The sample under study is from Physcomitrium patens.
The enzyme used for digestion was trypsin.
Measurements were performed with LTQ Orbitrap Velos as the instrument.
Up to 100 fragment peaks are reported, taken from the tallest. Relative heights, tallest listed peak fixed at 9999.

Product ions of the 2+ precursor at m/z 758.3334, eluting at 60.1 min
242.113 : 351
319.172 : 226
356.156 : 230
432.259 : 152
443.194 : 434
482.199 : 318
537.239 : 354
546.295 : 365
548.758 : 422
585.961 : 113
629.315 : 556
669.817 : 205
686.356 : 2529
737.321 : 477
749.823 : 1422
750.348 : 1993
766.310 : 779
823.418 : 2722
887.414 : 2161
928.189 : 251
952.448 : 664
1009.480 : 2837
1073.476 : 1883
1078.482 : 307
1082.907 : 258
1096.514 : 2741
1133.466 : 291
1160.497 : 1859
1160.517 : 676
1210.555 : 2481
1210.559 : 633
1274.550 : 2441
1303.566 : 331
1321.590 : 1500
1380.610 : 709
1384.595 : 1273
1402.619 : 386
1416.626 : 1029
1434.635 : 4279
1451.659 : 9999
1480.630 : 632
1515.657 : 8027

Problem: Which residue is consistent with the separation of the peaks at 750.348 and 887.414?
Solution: gap=137.066; residue=histidine (H); residue mass=137.059

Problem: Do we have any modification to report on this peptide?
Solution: Yes. What should be reported: acetylation on the N-terminus and oxidation on M9.

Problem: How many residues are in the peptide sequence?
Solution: It contains 14 residues.

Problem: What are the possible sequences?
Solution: (ac)-AQNSGEHGM(ox)NLGSR 99%

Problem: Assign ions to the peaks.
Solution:
* 242.113 = b2
* 319.172 = y3
* 356.156 = b3
* 432.259 = y4
* 443.194 = b4
* 482.199 = b5-H2O
* 537.239 = y10^2
* 546.295 = y5
* 686.356 = y7-CH4SO
* 749.823 = parent-NH3^2
* 750.348 = y7
* 766.310 = b7
* 823.418 = y8-CH4SO
* 887.414 = y8
* 1009.480 = y10-CH4SO
* 1073.476 = y10
* 1096.514 = y11-CH4SO
* 1160.517 = y11
* 1210.555 = y12-CH4SO
* 1274.550 = y12
* 1384.595 = y13-H2O
* 1402.619 = y13
* 1515.657 = parent

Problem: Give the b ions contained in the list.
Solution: b2, b3, b4 and b7.

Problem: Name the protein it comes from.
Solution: RRM domain-containing protein (LOC112280308, A0A2K1KUZ9), residues 2 to 15.

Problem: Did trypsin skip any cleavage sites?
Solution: None.

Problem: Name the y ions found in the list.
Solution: y3, y4, y5, y7, y8, y10, y11, y12 and y13.